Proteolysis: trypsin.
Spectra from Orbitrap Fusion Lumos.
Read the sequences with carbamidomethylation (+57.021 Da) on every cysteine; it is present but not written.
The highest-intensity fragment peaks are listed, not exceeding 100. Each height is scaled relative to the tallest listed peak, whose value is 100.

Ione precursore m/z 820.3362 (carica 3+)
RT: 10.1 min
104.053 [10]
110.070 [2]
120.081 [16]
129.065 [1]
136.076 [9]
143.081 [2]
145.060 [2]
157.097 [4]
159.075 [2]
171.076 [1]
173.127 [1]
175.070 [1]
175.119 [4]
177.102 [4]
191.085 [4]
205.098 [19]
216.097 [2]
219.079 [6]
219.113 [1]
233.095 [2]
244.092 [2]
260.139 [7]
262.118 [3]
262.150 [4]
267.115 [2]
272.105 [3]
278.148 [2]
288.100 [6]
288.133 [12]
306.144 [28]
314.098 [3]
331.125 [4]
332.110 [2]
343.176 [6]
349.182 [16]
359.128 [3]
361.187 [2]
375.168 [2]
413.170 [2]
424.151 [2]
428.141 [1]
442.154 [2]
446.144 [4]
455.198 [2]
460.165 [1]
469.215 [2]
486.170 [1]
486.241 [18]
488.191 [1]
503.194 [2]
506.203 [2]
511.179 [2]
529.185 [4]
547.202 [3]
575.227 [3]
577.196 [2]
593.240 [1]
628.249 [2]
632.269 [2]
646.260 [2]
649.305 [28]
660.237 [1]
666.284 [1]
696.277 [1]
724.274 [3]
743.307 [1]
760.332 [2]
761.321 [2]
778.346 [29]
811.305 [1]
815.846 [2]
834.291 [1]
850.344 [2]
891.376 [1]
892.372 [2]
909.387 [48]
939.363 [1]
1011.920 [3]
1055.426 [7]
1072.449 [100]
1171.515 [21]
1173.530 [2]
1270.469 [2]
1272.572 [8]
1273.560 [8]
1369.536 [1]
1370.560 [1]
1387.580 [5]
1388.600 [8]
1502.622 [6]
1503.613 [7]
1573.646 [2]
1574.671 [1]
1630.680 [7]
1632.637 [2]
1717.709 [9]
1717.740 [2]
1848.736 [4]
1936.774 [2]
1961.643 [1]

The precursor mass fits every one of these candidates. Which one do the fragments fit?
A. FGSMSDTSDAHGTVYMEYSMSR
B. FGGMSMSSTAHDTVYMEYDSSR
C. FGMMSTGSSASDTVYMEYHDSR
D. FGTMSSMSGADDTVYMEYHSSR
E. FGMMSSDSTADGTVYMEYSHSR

Which one? D, FGTMSSMSGADDTVYMEYHSSR. Number of matched b and y ions: 3 for A, 8 for B, 5 for C, 21 for D and 11 for E.

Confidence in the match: firm
Peaks accounted for: M immonium 104.053; H immonium 110.070; F immonium 120.081; internal GA 129.065; Y immonium 136.076; internal SG 145.060; internal GT 159.075; internal SS 175.070; y1 175.119; a2 177.102; internal MS-CO 191.085; b2 205.098; internal SGA 216.097; internal MS 219.079; internal TM 233.095; internal GAD 244.092; y2 262.150; a3 278.148; b3-H2O 288.133; b3 306.144; internal DDT-H2O 314.098; internal SGAD 331.125; internal DDT 332.110; y3 349.182; internal YME 424.151; y7++ 455.198; y4-NH3 469.215; y4 486.241; b5-H2O 506.203; b6-H2O 593.240; y5 649.305; b7-H2O 724.274; y12-NH3++ 743.307; y6-H2O 760.332; y6-NH3 761.321; y6 778.346; b8-H2O 811.305; y14++ 815.846; y15-H2O++ 850.344; y7-H2O 891.376; y7 909.387; b10-H2O 939.363; y18++ 1011.920; y8-NH3 1055.426; y8 1072.449; y9 1171.515; b13-H2O 1270.469; y10 1272.572; b14-H2O 1369.536; y11-NH3 1370.560; y11 1387.580; y12 1502.622; y12 13C 1503.613; y13 1573.646; y14 1630.680; y15 1717.709; y16 1848.736